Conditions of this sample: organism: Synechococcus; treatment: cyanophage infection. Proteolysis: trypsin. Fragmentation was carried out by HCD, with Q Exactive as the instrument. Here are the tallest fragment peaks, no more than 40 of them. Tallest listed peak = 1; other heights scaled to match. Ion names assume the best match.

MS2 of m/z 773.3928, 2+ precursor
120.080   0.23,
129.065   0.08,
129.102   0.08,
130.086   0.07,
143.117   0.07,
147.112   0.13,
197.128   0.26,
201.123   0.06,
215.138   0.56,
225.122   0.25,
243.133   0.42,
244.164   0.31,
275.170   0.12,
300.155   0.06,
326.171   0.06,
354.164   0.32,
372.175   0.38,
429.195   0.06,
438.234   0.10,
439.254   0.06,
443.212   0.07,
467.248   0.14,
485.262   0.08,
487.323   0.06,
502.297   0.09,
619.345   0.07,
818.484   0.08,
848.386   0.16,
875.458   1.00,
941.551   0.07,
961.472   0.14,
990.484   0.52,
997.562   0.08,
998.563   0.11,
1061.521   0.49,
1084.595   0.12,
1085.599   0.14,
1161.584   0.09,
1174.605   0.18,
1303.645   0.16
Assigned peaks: 147.112 [y1]; 275.170 [y3]; 502.297 [y5]; 875.458 [y8]; 438.234 [y8^2]; 990.484 [y9]; 1061.521 [y10]; 1174.605 [y11]; 1303.645 [y12]; 243.133 [b2]; 372.175 [b3]; 485.262 [b4]; 129.102 [y1-H2O]; 130.086 [y1-NH3]; 201.123 [y2-NH3]; 225.122 [b2-H2O]; 354.164 [b3-H2O]; 467.248 [b4-H2O]; 215.138 [a2]; 129.065 [GA internal]; 300.155 [LAD internal]; 429.195 [ELAD internal]; 120.080 [F immonium]
Match: EIELADPFENIGAK
Confidence in the match: 0.99
Calculated monoisotopic mass: 1544.7722 Da; Explained intensity: 74%; Bonds covered: 8 of 13; Order taken from the database: E1-I2, P7-E9, N10-I11, G12-A13